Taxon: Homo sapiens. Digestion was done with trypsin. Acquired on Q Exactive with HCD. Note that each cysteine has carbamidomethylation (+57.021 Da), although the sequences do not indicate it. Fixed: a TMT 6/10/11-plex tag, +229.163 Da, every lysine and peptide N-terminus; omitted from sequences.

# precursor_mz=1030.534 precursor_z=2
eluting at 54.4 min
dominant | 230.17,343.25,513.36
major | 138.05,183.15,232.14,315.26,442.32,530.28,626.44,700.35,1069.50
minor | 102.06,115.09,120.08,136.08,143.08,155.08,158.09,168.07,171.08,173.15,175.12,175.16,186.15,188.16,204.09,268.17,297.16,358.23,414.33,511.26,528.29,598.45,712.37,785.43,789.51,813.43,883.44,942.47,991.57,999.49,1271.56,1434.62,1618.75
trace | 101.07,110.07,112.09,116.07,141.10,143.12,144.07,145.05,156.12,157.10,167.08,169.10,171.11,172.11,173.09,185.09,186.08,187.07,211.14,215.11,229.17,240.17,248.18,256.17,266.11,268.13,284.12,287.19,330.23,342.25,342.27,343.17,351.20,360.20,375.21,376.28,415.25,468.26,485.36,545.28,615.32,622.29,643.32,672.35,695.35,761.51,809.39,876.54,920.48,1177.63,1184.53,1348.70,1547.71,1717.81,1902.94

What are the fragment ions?
175.12 is y1 +R, 232.14 is y2 +G, 360.20 is y3 +Q, 528.29 is y5 +PA, 615.32 is y6 +S, 712.37 is y7 +P, 883.44 is y9 +GN, 1069.50 is y11 +GE, 1184.53 is y12 +D, 1271.56 is y13 +S, 1434.62 is y14 +Y, 1547.71 is y15 +L, 1618.75 is y16 +A, 1717.81 is y17 +V, 343.25 is b1 +L, 442.32 is b2 +V, 513.36 is b3 +A, 626.44 is b4 +L, 789.51 is b5 +Y, 876.54 is b6 +S, 991.57 is b7 +D, 1177.63 is b9 +GE, 1348.70 is b11 +GN, 158.09 is y1-NH3, 215.11 is y2-NH3, 343.17 is y3-NH3, 511.26 is y5-NH3, 695.35 is y7-NH3, 809.39 is y8-NH3, 315.26 is a1, 414.33 is a2, 485.36 is a3, 598.45 is a4, 761.51 is a5, 141.10 is int. PA-CO, 143.12 is int. VA-CO, 157.10 is int. PS-CO, 167.08 is int. PS-H2O, 169.10 is int. PA, 171.11 is int. VA, 185.09 is int. PS, 187.07 is int. GE, 297.16 is int. PAQ, 101.07 is Imm-Q, 102.06 is Imm-E, 112.09 is Imm-R-NH3, 136.08 is Imm-Y, 230.17 is intact tag

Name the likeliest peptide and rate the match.
LVALYSDGEGNPSPAQGR
Match confidence: confident, 99%

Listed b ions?
b1, b2, b3, b4, b5, b6, b7, b9 and b11.

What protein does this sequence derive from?
Collagen alpha-1(XII) chain (COL12A1, Q99715), residues 2004 to 2021.

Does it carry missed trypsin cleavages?
No, none.